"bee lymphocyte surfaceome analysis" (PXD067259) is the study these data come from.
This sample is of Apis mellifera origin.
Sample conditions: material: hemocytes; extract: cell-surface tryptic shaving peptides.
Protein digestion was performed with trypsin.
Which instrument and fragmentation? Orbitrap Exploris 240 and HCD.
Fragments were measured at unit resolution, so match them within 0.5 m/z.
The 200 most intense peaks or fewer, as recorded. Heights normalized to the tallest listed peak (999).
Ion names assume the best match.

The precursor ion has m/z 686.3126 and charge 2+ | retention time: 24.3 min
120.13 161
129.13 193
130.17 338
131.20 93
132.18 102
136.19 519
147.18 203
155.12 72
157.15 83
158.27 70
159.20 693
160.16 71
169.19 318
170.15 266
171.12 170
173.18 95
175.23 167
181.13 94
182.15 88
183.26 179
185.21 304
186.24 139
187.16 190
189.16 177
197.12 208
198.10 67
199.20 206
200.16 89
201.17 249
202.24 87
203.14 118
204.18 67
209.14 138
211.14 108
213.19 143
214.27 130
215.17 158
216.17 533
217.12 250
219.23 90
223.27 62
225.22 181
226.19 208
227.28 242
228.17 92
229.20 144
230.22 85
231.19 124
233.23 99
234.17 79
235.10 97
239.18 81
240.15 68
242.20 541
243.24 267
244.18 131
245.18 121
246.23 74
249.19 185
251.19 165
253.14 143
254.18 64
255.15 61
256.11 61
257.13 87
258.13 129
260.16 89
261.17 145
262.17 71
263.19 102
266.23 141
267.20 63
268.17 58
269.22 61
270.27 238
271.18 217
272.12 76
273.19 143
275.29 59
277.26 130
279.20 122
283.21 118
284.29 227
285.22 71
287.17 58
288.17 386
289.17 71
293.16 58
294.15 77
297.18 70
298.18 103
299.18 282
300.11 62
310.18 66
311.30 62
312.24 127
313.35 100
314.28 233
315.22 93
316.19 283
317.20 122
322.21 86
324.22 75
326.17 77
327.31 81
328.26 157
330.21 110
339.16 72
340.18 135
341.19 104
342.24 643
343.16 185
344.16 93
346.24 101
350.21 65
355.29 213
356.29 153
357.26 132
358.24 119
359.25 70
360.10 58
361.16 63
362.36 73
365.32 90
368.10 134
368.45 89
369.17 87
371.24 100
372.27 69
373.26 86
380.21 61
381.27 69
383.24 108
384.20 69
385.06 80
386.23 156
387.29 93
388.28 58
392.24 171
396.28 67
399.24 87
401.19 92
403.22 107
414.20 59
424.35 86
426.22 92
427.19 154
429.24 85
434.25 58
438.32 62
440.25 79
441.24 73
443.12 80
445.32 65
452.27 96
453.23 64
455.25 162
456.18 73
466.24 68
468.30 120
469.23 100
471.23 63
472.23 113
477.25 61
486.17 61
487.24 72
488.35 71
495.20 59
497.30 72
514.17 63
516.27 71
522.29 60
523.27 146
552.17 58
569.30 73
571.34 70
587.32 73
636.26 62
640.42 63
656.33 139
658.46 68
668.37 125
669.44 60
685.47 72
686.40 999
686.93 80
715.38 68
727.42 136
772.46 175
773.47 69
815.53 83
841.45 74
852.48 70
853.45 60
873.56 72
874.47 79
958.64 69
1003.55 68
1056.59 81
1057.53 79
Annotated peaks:
m/z 342.24: y3 +HAD
m/z 455.25: y4 +I
m/z 569.30: y5 +N
m/z 656.33: y6 +S
m/z 727.42: y7 +A
m/z 1056.59: y10 +SEI
m/z 316.19: b2 +WE
m/z 403.22: b3 +S
m/z 298.18: b2-H2O
m/z 514.17: b4-H2O
m/z 288.17: a2
Candidate: WESEIASNIHAD - more likely than not